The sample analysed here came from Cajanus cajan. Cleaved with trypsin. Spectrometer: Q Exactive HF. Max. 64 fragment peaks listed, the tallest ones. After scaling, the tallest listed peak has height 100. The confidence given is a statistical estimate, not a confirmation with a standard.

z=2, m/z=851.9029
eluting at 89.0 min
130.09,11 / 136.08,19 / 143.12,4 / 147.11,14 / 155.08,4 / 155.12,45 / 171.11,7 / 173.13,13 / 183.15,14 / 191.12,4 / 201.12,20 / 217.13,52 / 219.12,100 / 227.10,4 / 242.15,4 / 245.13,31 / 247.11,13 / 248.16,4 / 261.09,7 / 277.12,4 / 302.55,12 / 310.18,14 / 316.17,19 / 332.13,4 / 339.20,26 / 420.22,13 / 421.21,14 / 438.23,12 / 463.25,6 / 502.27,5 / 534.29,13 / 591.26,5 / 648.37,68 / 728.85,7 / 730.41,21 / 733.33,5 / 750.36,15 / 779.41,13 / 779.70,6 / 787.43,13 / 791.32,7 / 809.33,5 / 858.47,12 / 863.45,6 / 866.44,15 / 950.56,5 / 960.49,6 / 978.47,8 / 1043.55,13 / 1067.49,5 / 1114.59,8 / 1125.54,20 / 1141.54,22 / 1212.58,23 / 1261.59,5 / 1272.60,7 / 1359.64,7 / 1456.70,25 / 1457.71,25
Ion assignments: y1 +K at 147.11; y2 +T at 248.16; y4 +SQ at 463.25; y5 +A at 534.29; y7 +SE at 750.36; y8 +L at 863.45; y9 +D at 978.47; y10 +F at 1125.54; y11 +F at 1272.60; b2 +VA at 171.11; y1-17 at 130.09; y7-17 at 733.33; a2 at 143.12
Matches:
  VAMEFFDLSEASQTK - 90%
Modified residues: none | Calculated monoisotopic mass: 1701.7920 Da | Explained intensity: 14% | Backbone bonds with an ion: 10 of 14 | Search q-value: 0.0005 | Taxon: Cajanus cajan | Stretches of unproven order: V1-A2, M3-E4, S9-E10, S12-Q13